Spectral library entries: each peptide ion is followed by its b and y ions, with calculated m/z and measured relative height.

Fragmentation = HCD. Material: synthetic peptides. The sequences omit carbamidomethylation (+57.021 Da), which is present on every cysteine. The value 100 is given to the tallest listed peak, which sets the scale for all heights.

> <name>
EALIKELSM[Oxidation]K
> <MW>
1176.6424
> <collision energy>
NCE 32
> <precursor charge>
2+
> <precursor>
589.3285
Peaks
  147.113 23 "y1"
  201.087 88 "b2"
  294.148 16 "y2"
  314.171 88 "b3"
  376.205 14 "y6++"
  381.180 24 "y3"
  427.255 9 "b4"
  432.747 20 "y7++"
  489.289 37 "y8++"
  494.264 22 "y4"
  524.807 31 "y9++"
  555.350 2 "b5"
  623.307 46 "y5"
  684.393 12 "b6"
  751.402 100 "y6"
  797.477 9 "b7"
  864.486 51 "y7"
  884.509 7 "b8"
  977.570 16 "y8"
  1031.544 4 "b9"
  1048.607 2 "y9"

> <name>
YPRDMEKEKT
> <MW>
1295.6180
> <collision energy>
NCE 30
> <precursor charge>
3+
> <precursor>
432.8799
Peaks
  120.066 18 "y1"
  248.160 14 "y2"
  253.153 2 "y4++"
  266.629 6 "b4++"
  332.150 1 "b5++"
  377.203 6 "y3"
  383.194 8 "y6++"
  460.718 3 "b7++"
  505.298 10 "y4"
  518.758 6 "y8++"
  525.240 8 "b8++"
  532.251 19 "b4"
  567.285 100 "y9++"
  589.287 13 "b9++"
  634.341 4 "y5"
  663.292 5 "b5"
  792.334 8 "b6"
  880.408 1 "y7"
  920.429 5 "b7"
  1049.472 6 "b8"

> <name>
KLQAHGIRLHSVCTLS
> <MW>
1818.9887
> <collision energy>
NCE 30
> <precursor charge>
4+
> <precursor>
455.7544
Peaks
  106.050 100 "y1"
  110.071 48 "H immonium"
  219.134 13 "y2"
  242.186 10 "b2"
  385.568 8 "b10+++"
  414.579 53 "b11+++"
  447.602 70 "b12+++"
  500.945 96 "b13+++"
  534.628 13 "b14+++"
  564.638 6 "y15+++"
  577.849 20 "b10++"
  578.341 20 "b5"
  621.365 45 "b11++"
  670.899 81 "b12++"
  750.914 38 "b13++"
  801.438 23 "b14++"

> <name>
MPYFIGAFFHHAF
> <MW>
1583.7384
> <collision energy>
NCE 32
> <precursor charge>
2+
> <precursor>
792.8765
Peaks
  229.101 25 "b2"
  374.182 35 "y3"
  392.164 100 "b3"
  511.241 72 "y4"
  539.232 43 "b4"
  652.316 13 "b5"
  658.310 19 "y5"
  674.818 11 "b11++"
  727.356 26 "y12++"
  805.378 20 "y6"
  876.415 17 "y7"
  933.437 96 "y8"
  1046.521 70 "y9"
  1074.512 9 "b9"
  1193.589 66 "y10"
  1211.571 19 "b10"
  1356.652 43 "y11"
  1453.705 15 "y12"

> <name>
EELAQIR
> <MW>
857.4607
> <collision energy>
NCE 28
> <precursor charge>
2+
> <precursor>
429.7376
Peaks
  175.119 14 "y1"
  244.153 2 "y4++"
  259.092 14 "b2"
  288.203 27 "y2"
  300.695 12 "y5++"
  372.177 1 "b3"
  416.262 56 "y3"
  487.299 100 "y4"
  600.383 65 "y5"
  729.425 4 "y6"

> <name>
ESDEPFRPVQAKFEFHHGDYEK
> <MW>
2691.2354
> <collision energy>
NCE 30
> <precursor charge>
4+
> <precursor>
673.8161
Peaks
  147.113 18 "y1"
  217.082 10 "b2"
  276.155 3 "y2"
  332.109 6 "b3"
  374.667 16 "y6++"
  439.219 12 "y3"
  443.196 4 "y7++"
  461.151 2 "b4"
  479.558 1 "y11+++"
  503.237 2 "y12+++"
  516.730 8 "y8++"
  545.923 1 "y13+++"
  554.246 2 "y4"
  611.267 18 "y5"
  654.786 14 "y10++"
  663.331 6 "y16+++"
  712.353 8 "y17+++"
  718.833 5 "y11++"
  744.704 100 "y18+++"
  748.326 16 "y6"
  754.352 9 "y12++"
  787.719 12 "y19+++"
  818.381 4 "y13++"
  826.061 19 "y20+++"
  849.384 6 "b21+++"
  855.072 7 "y21+++"
  885.385 5 "y7"
  916.442 4 "y15++"
  972.966 2 "b16++"
  1032.453 3 "y8"
  1041.495 1 "b17++"
  1057.495 1 "b9"
  1161.496 3 "y9"
  1238.588 3 "y20++"
  1308.564 4 "y10"